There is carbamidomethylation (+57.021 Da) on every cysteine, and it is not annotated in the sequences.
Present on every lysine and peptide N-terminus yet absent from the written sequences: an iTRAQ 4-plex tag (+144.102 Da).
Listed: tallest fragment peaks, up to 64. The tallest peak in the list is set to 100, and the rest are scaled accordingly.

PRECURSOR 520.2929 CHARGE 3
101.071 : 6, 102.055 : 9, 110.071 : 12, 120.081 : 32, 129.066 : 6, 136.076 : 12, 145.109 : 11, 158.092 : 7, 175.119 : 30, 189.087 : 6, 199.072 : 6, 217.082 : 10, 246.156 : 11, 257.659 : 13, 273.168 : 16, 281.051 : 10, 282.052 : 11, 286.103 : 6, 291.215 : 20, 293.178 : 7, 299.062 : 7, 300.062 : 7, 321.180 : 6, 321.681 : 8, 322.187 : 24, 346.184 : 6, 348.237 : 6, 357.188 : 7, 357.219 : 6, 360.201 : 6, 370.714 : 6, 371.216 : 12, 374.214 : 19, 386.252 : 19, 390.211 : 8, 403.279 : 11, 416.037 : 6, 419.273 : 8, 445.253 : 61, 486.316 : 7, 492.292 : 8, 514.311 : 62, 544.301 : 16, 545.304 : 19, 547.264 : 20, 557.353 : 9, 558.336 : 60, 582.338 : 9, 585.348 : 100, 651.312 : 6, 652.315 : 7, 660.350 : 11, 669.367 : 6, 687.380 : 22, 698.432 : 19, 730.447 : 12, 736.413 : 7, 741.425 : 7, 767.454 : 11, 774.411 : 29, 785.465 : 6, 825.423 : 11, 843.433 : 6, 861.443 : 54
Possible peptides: {"QLQALSSELAQAR": "99%"}
Monoisotopic mass: 1557.8597 Da
Error: -1.8 ppm
Bonds covered: 12 of 12
Taxon: Mus musculus
Residues whose order the peaks leave open: none
Peaks accounted for: y1 175.12; y2 246.16; y3 374.21; y4 445.25; y5 558.34; y6 687.38; y7 774.41; y8 861.44; b1 273.17; b2 386.25; b3 514.31; b4 585.35; b5 698.43; b6 785.47; y1-NH3 158.09; y3-NH3 357.19; y6-H2O 669.37; y8-H2O 843.43; b6-H2O 767.45; a3 486.32; a4 557.35; int SE-CO 189.09; int SE-H2O 199.07; int SE 217.08; imm. Q 101.07; imm. E 102.06; tag ion 145.11

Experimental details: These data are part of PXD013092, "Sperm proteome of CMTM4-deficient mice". Sample: Mus musculus. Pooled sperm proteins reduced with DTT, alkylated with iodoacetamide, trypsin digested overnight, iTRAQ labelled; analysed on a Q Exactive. Recorded for this sample: material: sperm; itraq mix: Cmtm4 knockout and wild type. Proteolysis: trypsin. MS used: Q Exactive.